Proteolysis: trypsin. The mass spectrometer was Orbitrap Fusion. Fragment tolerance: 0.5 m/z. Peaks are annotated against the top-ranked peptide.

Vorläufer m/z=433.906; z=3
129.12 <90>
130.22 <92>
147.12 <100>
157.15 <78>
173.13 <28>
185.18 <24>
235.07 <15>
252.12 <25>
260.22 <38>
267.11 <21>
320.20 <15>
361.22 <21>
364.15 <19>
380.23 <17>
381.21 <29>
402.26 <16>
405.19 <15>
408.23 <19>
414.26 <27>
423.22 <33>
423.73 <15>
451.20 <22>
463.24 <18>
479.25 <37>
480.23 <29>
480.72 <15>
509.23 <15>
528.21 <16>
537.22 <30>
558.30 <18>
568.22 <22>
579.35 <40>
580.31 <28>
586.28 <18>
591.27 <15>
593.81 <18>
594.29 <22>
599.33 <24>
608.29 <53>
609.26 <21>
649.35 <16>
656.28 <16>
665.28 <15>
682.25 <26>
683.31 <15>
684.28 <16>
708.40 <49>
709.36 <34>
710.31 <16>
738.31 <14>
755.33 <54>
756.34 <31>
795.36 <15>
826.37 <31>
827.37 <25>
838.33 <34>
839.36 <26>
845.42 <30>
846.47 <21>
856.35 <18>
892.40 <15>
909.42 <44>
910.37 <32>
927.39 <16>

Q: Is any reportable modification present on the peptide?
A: No, none.

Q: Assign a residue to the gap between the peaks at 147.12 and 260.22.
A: The match is leucine or isoleucine (L/I): gap 113.10, residue mass 113.08.

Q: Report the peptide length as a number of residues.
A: Length: 12 residues.

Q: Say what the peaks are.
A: y1 147.12, y2 260.22, y3 361.22, y5 579.35, y6 708.40, y7 845.42, y7^2+ 423.22, y8^2+ 480.72, y10^2+ 558.30, y11^2+ 594.29, b2 185.18, y1-H2O 129.12, a2 157.15, y4-H2O or y7-H2O^2+ 414.26, y7 M+1 846.47

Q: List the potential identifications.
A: {"IAGVNHEFATIK": "99%"}